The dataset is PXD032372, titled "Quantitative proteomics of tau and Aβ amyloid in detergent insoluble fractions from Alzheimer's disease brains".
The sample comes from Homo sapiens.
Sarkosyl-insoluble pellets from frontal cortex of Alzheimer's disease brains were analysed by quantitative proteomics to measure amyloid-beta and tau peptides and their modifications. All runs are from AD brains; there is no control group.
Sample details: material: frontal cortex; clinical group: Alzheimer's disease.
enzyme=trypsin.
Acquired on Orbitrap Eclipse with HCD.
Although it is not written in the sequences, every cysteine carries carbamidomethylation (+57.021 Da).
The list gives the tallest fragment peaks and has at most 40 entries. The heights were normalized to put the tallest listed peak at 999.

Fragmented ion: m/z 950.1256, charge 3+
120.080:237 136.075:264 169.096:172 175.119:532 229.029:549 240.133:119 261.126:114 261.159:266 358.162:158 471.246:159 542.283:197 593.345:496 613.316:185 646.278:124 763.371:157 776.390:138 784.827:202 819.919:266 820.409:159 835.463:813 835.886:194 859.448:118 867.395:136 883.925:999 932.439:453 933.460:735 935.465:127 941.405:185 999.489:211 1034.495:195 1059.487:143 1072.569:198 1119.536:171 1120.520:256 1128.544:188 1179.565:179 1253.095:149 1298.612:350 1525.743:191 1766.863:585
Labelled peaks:
175.119 → y1+ +R
859.448 → y7+
1072.569 → y10+ +AAA
1766.863 → y16+
883.925 → y16++
933.460 → y17++ +V
1034.495 → y19++ +AM
1128.544 → y21++ +ST
1179.565 → b12+
1119.536 → y21-H2O++
169.096 → b2-H2O+
240.133 → b3-H2O+
358.162 → int(IDE)
120.080 → imm. F
Suggested sequence: VSASFTSTAMVPETTHEAAAIDEDVLR
Match probability: 0.90
Close rivals: none in contention
Modified residues: none; Theoretical neutral mass: 2847.3597 Da; Precursor error: -1.6 ppm; Intensity explained: 41%; Bonds covered: 8 of 26; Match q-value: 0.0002; Taxon: Homo sapiens; Neutral mass: 2847.355 Da